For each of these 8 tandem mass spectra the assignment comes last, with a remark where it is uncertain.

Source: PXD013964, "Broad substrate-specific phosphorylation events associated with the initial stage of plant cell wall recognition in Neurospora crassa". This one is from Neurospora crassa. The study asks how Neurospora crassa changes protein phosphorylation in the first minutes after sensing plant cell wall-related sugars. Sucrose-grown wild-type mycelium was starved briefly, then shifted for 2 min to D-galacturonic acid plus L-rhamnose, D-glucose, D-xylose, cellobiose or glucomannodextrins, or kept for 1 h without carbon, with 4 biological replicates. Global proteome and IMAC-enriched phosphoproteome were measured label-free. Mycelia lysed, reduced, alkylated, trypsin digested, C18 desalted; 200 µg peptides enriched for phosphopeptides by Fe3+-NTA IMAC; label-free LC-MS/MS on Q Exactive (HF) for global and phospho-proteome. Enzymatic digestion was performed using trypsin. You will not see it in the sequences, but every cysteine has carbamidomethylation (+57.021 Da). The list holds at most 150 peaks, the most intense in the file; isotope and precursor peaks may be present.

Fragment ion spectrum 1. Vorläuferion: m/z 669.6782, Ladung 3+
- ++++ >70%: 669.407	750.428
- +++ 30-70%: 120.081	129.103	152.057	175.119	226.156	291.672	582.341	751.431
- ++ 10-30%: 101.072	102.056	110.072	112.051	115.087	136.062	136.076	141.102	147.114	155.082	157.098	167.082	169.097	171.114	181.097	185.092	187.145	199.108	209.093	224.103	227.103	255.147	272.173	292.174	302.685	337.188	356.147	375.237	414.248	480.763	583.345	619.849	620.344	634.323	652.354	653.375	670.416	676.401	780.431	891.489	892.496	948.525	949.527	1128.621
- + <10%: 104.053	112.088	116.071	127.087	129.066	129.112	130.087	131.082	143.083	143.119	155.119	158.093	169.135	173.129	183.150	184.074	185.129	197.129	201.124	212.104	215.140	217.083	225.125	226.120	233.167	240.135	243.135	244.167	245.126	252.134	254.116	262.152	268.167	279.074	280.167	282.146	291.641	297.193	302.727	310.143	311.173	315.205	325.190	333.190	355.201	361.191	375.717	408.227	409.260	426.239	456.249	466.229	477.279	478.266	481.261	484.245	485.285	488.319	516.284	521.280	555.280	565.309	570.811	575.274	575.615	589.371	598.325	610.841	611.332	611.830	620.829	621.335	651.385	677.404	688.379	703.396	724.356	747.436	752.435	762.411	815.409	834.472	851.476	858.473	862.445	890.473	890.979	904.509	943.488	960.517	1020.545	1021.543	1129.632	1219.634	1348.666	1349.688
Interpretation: SLHLSLERWVCAPEGPR
Estimated confidence: 0.60
Competing matches: none of these, probability 0.40
Observed mass: 2006.013 Da
Assignments:
m/z 175.119: y1
m/z 272.173: y2
m/z 555.280: y5
m/z 960.517: y16++
m/z 201.124: b2
m/z 651.385: b6
m/z 780.431: b7
m/z 611.332: b10++
m/z 158.093: y1-NH3
m/z 255.147: y2-NH3
m/z 762.411: b7-H2O
m/z 173.129: a2
m/z 752.435: a7
m/z 102.056: immonium E
m/z 110.072: immonium H
m/z 112.088: immonium R-NH3
m/z 611.830: b10++ iso1

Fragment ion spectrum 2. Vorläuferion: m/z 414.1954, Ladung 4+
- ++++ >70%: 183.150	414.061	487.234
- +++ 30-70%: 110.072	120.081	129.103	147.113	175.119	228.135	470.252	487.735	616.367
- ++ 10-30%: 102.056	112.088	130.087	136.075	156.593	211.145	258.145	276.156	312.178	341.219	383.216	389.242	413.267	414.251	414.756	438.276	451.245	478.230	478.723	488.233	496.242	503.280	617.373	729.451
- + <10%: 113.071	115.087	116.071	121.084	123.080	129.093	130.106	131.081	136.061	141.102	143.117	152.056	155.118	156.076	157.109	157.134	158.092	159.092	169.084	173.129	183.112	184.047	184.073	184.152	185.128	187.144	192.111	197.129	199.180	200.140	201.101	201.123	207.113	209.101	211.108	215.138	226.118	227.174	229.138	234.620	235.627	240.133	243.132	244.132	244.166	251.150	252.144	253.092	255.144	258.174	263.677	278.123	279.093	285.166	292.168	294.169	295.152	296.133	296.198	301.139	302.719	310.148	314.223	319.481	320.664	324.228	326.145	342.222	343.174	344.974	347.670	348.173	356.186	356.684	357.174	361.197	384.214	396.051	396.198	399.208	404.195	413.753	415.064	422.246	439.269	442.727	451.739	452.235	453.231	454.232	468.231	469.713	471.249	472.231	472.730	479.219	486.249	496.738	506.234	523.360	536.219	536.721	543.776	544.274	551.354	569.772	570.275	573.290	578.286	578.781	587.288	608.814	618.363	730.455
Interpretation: RQNS[+79.9663]SRFDISAHR
Estimated confidence: 0.50
Competing matches: RQNSS[+79.9663]RFDISAHR, probability 0.50
The fragments leave the site open.
Protein's organism: Neurospora crassa; Observed mass: 1652.752 Da
Assignments, taking the likeliest candidate:
m/z 175.119: y1
m/z 312.178: y2
m/z 156.593: y2++
m/z 383.216: y3
m/z 192.111: y3++
m/z 470.252: y4
m/z 235.627: y4++
m/z 292.168: y5++
m/z 285.166: b2
m/z 399.208: b3
m/z 319.481: b7+++
m/z 536.219: b8++
m/z 157.109: y1-H2O
m/z 158.092: y1-NH3
m/z 294.169: y2-H2O
m/z 295.152: y2-NH3
m/z 452.235: y4-H2O
m/z 468.231: b4-H3PO4
m/z 234.620: b4-H3PO4++
m/z 356.186: b6-H3PO4++
m/z 487.234: b8-H3PO4++
m/z 543.776: b9-H3PO4++
m/z 587.288: b10-H3PO4++
m/z 278.123: int SAH-H2O
m/z 296.133: int SAH
m/z 506.234: int SRFD
m/z 110.072: immonium H
m/z 112.088: immonium R-NH3
m/z 120.081: immonium F
m/z 121.084: immonium F iso1
m/z 356.684: b6-H3PO4++ iso1
m/z 487.735: b8-H3PO4++ iso1
m/z 488.233: b8-H3PO4++ iso2
m/z 536.721: b8++ iso1
m/z 544.274: b9-H3PO4++ iso1

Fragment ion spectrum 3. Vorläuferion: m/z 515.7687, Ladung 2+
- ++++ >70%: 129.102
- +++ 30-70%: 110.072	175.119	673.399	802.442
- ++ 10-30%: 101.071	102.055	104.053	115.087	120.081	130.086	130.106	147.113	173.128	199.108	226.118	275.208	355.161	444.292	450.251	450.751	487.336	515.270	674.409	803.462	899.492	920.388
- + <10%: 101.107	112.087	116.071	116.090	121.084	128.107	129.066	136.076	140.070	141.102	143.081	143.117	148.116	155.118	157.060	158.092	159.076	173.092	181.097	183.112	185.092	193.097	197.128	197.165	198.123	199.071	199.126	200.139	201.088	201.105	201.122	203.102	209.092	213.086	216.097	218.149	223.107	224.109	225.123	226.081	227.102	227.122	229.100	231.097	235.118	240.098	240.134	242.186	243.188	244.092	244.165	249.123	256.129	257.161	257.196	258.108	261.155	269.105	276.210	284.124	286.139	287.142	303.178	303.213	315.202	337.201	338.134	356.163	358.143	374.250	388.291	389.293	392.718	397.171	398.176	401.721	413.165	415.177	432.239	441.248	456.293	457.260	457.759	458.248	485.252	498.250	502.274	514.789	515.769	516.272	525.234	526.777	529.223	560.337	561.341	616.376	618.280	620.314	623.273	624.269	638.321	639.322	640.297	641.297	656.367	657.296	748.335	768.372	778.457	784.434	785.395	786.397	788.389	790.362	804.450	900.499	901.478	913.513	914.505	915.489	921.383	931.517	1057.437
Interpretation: MPEGELAKR
Estimated confidence: 0.99
Competing matches: -
Backbone bonds with an ion: 8 of 8; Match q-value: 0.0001; Protein's organism: Neurospora crassa; Observed mass: 1029.523 Da
Assignments:
m/z 175.119: y1
m/z 303.213: y2
m/z 374.250: y3
m/z 487.336: y4
m/z 616.376: y5
m/z 673.399: y6
m/z 337.201: y6++
m/z 802.442: y7
m/z 401.721: y7++
m/z 899.492: y8
m/z 450.251: y8++
m/z 229.100: b2
m/z 358.143: b3
m/z 657.296: b6
m/z 158.092: y1-NH3
m/z 656.367: y6-NH3
m/z 784.434: y7-H2O
m/z 392.718: y7-H2O++
m/z 441.248: y8-H2O++
m/z 201.105: a2
m/z 515.769: prec++
m/z 284.124: int PEG
m/z 413.165: int PEGE
m/z 101.107: immonium K
m/z 102.055: immonium E
m/z 104.053: immonium M
m/z 112.087: immonium R-NH3
m/z 450.751: y8++ iso1
m/z 900.499: y8 iso1

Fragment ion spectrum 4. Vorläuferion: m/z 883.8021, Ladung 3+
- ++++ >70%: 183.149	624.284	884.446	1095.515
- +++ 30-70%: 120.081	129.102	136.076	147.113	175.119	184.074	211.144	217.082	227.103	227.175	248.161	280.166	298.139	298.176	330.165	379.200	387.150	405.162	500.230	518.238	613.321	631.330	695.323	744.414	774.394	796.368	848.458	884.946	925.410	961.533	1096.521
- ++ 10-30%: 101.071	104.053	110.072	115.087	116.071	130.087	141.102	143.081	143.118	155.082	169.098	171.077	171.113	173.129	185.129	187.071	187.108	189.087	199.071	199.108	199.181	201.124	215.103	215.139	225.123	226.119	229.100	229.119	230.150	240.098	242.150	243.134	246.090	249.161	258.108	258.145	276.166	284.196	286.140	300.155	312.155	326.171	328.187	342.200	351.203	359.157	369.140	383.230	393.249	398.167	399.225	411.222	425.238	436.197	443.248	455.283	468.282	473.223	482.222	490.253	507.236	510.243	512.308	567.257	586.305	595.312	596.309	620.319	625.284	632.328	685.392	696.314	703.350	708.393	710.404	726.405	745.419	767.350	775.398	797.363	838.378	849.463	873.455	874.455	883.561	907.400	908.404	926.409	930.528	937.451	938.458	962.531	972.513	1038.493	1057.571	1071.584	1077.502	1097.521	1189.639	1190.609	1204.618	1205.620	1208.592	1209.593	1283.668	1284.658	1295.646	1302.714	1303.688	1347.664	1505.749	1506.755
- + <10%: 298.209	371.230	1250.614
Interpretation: KGDTVAIYLPMIPEAIVAM[+15.9949]LACTR
Estimated confidence: 0.90
Competing matches: -
Backbone bonds with an ion: 14 of 23; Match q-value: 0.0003; Protein's organism: Neurospora crassa; Observed mass: 2648.384 Da
Assignments:
m/z 175.119: y1
m/z 276.166: y2
m/z 436.197: y3
m/z 507.236: y4
m/z 620.319: y5
m/z 767.350: y6
m/z 838.378: y7
m/z 937.451: y8
m/z 1250.614: y11
m/z 1347.664: y12
m/z 685.392: b7
m/z 848.458: b8
m/z 961.533: b9
m/z 1189.639: b11
m/z 595.312: b11++
m/z 1302.714: b12
m/z 774.394: y7-CH4SO
m/z 169.098: b2-NH3
m/z 586.305: b11-H2O++
m/z 104.053: immonium M
m/z 136.076: immonium Y
m/z 775.398: y7-CH4SO iso1
m/z 849.463: b8 iso1
m/z 938.458: y8 iso1
m/z 962.531: b9 iso1

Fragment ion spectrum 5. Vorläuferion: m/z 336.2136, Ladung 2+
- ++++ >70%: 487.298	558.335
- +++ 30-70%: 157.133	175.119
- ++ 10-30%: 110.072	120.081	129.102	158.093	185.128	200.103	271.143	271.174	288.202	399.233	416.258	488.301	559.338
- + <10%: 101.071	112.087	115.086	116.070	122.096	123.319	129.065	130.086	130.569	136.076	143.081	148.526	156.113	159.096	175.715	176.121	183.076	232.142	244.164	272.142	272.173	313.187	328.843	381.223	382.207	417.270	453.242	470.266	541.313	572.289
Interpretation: LAAAGLR
Estimated confidence: 0.50
Competing matches: IAAAGLR, probability 0.50
The I/L forms fit the peaks equally well.
Observed mass: 670.413 Da
Assignments, taking the likeliest candidate:
m/z 175.119: y1
m/z 288.202: y2
m/z 416.258: y4
m/z 487.298: y5
m/z 558.335: y6
m/z 185.128: b2
m/z 158.093: y1-NH3
m/z 271.174: y2-NH3
m/z 399.233: y4-NH3
m/z 470.266: y5-NH3
m/z 541.313: y6-NH3
m/z 157.133: a2
m/z 101.071: int AG-CO
m/z 115.086: int AA-CO
m/z 129.065: int AG
m/z 143.081: int AA
m/z 200.103: int AAG
m/z 313.187: int AAGL
m/z 112.087: immonium R-NH3
m/z 159.096: y1-NH3 iso1
m/z 176.121: y1 iso1
m/z 488.301: y5 iso1
m/z 559.338: y6 iso1

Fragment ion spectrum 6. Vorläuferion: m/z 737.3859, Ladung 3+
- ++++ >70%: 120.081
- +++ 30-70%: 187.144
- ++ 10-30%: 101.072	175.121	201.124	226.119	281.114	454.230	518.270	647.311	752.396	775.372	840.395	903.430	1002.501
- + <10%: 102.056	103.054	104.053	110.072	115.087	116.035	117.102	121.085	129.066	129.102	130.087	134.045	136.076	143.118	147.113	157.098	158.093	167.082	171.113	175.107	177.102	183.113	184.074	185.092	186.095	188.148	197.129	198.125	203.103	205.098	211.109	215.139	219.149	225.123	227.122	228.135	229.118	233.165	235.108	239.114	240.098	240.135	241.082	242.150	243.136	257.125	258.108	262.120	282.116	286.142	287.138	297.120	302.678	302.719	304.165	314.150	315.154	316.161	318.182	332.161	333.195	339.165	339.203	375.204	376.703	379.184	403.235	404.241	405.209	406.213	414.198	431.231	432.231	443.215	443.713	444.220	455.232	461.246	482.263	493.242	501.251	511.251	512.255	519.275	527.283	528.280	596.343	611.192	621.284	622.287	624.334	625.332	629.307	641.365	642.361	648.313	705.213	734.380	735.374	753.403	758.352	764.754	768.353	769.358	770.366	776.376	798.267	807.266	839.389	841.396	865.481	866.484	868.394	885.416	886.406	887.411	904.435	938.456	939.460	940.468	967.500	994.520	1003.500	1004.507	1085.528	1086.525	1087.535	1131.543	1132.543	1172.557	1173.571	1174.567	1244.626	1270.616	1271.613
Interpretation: TIPQLDGLQIEVQQEGQGTR
Estimated confidence: 0.99
Competing matches: -
Backbone bonds with an ion: 10 of 19; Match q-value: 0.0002; Protein's organism: Neurospora crassa; Observed mass: 2209.136 Da
Assignments:
m/z 175.121: y1
m/z 461.246: y4
m/z 518.270: y5
m/z 647.311: y6
m/z 775.372: y7
m/z 903.430: y8
m/z 1002.501: y9
m/z 1131.543: y10
m/z 1244.626: y11
m/z 215.139: b2
m/z 158.093: y1-NH3
m/z 629.307: y6-H2O
m/z 758.352: y7-NH3
m/z 379.184: y7-H2O++
m/z 885.416: y8-H2O
m/z 886.406: y8-NH3
m/z 443.215: y8-H2O++
m/z 493.242: y9-NH3++
m/z 734.380: y13-H2O++
m/z 197.129: b2-H2O
m/z 187.144: a2
m/z 286.142: int LDG
m/z 287.138: int QGT
m/z 339.203: int IPQ
m/z 414.198: int QLDG
m/z 454.230: int PQLD
m/z 511.251: int PQLDG
m/z 624.334: int PQLDGL
m/z 101.072: immonium Q
m/z 102.056: immonium E
m/z 188.148: a2 iso1
m/z 443.713: y8-H2O++ iso1
m/z 455.232: int PQLD iso1
m/z 512.255: int PQLDG iso1
m/z 519.275: y5 iso1
m/z 625.332: int PQLDGL iso1
m/z 648.313: y6 iso1
m/z 776.376: y7 iso1
m/z 887.411: y8-NH3 iso1
m/z 904.435: y8 iso1
m/z 1003.500: y9 iso1
m/z 1004.507: y9 iso2
m/z 1132.543: y10 iso1

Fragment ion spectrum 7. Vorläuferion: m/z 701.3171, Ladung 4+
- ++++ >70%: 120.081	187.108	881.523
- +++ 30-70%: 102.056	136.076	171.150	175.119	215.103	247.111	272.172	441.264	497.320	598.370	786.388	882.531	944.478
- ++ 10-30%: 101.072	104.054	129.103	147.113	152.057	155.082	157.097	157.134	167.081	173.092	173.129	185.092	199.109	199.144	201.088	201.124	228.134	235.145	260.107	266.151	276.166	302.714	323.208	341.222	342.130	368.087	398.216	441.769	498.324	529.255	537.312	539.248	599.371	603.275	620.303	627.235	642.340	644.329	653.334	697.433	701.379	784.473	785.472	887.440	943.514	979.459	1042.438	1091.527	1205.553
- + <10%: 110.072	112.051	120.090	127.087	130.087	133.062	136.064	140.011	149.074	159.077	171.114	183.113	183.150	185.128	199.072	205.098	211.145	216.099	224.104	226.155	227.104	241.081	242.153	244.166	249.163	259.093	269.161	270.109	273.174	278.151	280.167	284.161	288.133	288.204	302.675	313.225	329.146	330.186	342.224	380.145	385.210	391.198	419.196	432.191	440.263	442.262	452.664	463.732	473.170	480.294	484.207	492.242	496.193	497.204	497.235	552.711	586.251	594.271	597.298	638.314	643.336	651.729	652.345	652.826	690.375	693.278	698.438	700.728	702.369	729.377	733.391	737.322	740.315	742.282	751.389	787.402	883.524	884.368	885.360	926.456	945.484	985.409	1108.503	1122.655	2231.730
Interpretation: AES[+79.9663]PSDRS[+79.9663]PDSEYVGALPSVTPPKR
Estimated confidence: 0.55
Competing matches: AES[+79.9663]PSDRSPDS[+79.9663]EYVGALPSVTPPKR, probability 0.15; AES[+79.9663]PS[+79.9663]DRSPDSEYVGALPSVTPPKR, probability 0.05; AES[+79.9663]PSDRSPDSEY[+79.9663]VGALPSVTPPKR, probability 0.05; none of these, probability 0.20
The fragments leave the site open.
Protein's organism: Neurospora crassa; Observed mass: 2801.239 Da
Assignments, taking the likeliest candidate:
m/z 175.119: y1
m/z 497.320: y4
m/z 249.163: y4++
m/z 598.370: y5
m/z 697.433: y6
m/z 784.473: y7
m/z 881.523: y8
m/z 441.264: y8++
m/z 1122.655: y11
m/z 201.088: b2
m/z 368.087: b3
m/z 480.294: y4-NH3
m/z 270.109: b3-H3PO4
m/z 552.711: b10-H3PO4++
m/z 742.282: b13-H3PO4++
m/z 173.092: a2
m/z 228.134: int VGA
m/z 266.151: int PSV-H2O
m/z 284.161: int PSV
m/z 323.208: int PPK
m/z 380.145: int SEY
m/z 385.210: int PSVT
m/z 391.198: int YVGA
m/z 102.056: immonium E
m/z 136.076: immonium Y
m/z 441.769: y8++ iso1
m/z 498.324: y4 iso1
m/z 599.371: y5 iso1
m/z 698.438: y6 iso1
m/z 785.472: y7 iso1
m/z 882.531: y8 iso1

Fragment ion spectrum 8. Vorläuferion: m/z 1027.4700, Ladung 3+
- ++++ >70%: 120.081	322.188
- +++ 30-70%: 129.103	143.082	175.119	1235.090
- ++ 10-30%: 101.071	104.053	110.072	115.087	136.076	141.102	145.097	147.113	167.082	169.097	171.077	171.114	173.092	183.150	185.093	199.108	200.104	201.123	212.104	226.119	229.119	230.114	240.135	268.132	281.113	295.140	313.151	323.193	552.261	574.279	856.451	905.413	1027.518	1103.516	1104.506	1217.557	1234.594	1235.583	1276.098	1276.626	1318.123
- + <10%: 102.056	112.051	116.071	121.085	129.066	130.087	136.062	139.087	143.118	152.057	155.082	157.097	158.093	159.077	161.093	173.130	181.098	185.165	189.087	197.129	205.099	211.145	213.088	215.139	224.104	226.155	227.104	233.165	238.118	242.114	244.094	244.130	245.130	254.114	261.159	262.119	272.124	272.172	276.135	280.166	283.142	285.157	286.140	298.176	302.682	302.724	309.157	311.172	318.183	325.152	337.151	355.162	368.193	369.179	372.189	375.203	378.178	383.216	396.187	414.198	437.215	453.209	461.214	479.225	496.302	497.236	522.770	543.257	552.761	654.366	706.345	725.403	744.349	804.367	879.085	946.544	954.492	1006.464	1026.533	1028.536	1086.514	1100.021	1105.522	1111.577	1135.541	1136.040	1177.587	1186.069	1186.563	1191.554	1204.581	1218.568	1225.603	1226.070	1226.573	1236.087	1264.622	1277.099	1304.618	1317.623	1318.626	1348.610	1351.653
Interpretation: AASTTT[+79.9663]PTATTRPFFTMNPTTTEHDFR
Estimated confidence: 0.85
Competing matches: AAST[+79.9663]TTPTATTRPFFTMNPTTTEHDFR, probability 0.05
The fragments leave the site open.
Backbone bonds with an ion: 16 of 26; Protein's organism: Neurospora crassa; Observed mass: 3079.388 Da
Assignments, taking the likeliest candidate:
m/z 175.119: y1
m/z 322.188: y2
m/z 437.215: y3
m/z 574.279: y4
m/z 804.367: y6
m/z 905.413: y7
m/z 453.209: y7++
m/z 1006.464: y8
m/z 1103.516: y9
m/z 552.261: y9++
m/z 1217.557: y10
m/z 1348.610: y11
m/z 1100.021: y18++
m/z 1135.541: y19++
m/z 1186.069: y20++
m/z 1234.594: y21++
m/z 143.082: b2
m/z 230.114: b3
m/z 158.093: y1-NH3
m/z 543.257: y9-H2O++
m/z 1226.070: y21-NH3++
m/z 1276.098: y22-H3PO4++
m/z 212.104: b3-H2O
m/z 313.151: b4-H2O
m/z 414.198: b5-H2O
m/z 115.087: a2
m/z 145.097: int TA-CO
m/z 155.082: int TA-H2O
m/z 159.077: int AS
m/z 161.093: int ST-CO
m/z 171.077: int ST-H2O
m/z 171.114: int PT-CO
m/z 173.092: int TA
m/z 181.098: int PT-H2O
m/z 189.087: int ST
m/z 199.108: int PT
m/z 245.130: int PF
m/z 102.056: immonium E
m/z 104.053: immonium M
m/z 110.072: immonium H
m/z 120.081: immonium F
m/z 121.085: immonium F iso1
m/z 323.193: y2 iso1
m/z 552.761: y9++ iso1
m/z 1136.040: y19++ iso1
m/z 1186.563: y20++ iso1
m/z 1218.568: y10 iso1
m/z 1226.573: y21-NH3++ iso1
m/z 1235.090: y21++ iso1
m/z 1235.583: y21++ iso2
m/z 1236.087: y21++ iso3